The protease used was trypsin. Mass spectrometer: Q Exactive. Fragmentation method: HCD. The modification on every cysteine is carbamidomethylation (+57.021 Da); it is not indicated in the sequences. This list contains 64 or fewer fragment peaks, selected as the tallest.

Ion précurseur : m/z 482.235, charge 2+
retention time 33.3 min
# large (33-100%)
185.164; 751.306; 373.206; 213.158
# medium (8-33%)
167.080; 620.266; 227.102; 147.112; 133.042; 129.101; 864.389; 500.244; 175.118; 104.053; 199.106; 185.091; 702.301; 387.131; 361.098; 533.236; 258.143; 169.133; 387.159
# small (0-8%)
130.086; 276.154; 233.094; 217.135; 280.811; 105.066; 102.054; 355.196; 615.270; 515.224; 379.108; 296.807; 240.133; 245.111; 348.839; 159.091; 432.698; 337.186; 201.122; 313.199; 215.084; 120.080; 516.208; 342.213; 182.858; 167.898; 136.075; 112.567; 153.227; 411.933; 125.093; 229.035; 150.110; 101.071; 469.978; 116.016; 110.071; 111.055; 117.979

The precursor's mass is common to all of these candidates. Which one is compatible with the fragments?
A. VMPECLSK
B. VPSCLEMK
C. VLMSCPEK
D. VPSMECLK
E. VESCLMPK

C
Count of matched b and y ions: 3 for A, 3 for B, 9 for C, 3 for D and 3 for E.

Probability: 99%
What each peak is:
  147.112 y1
  276.154 y2
  373.206 y3
  533.236 y4
  620.266 y5
  751.306 y6
  864.389 y7
  432.698 y7^2
  213.158 b2
  129.101 y1-H2O
  130.086 y1-NH3
  258.143 y2-H2O
  355.196 y3-H2O
  515.224 y4-H2O
  516.208 y4-NH3
  185.164 a2
  199.106 internal PE-CO
  227.102 internal PE
  361.098 internal MSC-H2O
  379.108 internal MSC
  387.131 internal CPE
  102.054 E immonium
  104.053 M immonium
  133.042 C(cam) immonium